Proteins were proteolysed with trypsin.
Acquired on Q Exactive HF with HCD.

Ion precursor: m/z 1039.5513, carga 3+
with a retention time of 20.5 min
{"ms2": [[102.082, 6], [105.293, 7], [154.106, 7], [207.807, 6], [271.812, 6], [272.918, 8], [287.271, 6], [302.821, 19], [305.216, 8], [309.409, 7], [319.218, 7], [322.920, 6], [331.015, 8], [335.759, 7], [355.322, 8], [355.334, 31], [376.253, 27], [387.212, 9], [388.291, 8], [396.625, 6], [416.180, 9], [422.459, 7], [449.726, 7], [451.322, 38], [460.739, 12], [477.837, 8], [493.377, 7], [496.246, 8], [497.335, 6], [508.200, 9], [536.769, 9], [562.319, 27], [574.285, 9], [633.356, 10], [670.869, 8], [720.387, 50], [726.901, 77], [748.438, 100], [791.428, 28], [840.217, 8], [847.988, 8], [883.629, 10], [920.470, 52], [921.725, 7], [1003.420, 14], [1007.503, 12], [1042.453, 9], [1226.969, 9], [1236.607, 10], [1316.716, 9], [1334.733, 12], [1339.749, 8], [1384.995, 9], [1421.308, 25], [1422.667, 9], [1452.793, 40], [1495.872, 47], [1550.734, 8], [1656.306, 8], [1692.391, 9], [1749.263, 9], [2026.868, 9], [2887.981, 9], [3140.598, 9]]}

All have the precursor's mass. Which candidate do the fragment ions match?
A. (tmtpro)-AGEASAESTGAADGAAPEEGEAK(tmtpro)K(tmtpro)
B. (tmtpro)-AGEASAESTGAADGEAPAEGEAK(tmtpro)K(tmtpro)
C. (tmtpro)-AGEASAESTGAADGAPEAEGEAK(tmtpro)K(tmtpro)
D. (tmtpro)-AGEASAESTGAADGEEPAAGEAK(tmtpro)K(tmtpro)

Candidate A.

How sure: very strong, 99%
Marked peaks:
ion	m/z
y1	451.32
y2	883.63
y3 2+	477.84
y8	1495.87
y8 2+	748.44
y11 2+	847.99
b1	376.25
b3	562.32
b4	633.36
b5	720.39
b6	791.43
b7	920.47
b8	1007.50
b11	1236.61
b13	1422.67
b15	1550.73
intact tag	305.22